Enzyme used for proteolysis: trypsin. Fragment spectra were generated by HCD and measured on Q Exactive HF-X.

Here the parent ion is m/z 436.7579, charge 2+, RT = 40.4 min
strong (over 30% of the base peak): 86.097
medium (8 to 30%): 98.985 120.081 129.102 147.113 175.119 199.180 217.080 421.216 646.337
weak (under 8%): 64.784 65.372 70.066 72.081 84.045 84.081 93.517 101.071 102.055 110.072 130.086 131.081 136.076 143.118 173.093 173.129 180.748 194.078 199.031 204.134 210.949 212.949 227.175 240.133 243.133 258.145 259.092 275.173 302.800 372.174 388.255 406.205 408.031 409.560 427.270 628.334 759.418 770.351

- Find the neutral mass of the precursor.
  Neutral mass: 871.501 Da; formula: (m/z − 1.00728) × 2.

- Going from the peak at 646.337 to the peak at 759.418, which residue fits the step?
  Measured gap 113.081 versus residue mass 113.084: a match to leucine or isoleucine (L/I).

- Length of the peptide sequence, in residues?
  Residues: 7.

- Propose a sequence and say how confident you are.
  ILEELQK
Confidence: 90%
Runners-up: none

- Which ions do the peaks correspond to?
  147.113 -> y1 | 275.173 -> y2 | 388.255 -> y3 | 646.337 -> y5 | 759.418 -> y6 | 227.175 -> b2 | 129.102 -> y1-H2O | 130.086 -> y1-NH3 | 258.145 -> y2-NH3 | 628.334 -> y5-H2O | 199.180 -> a2 | 243.133 -> int(LE) | 259.092 -> int(EE) | 372.174 -> int(LEE) | 84.045 -> immonium E-H2O | 84.081 -> immonium K-NH3 | 86.097 -> immonium L/I | 101.071 -> immonium Q | 102.055 -> immonium E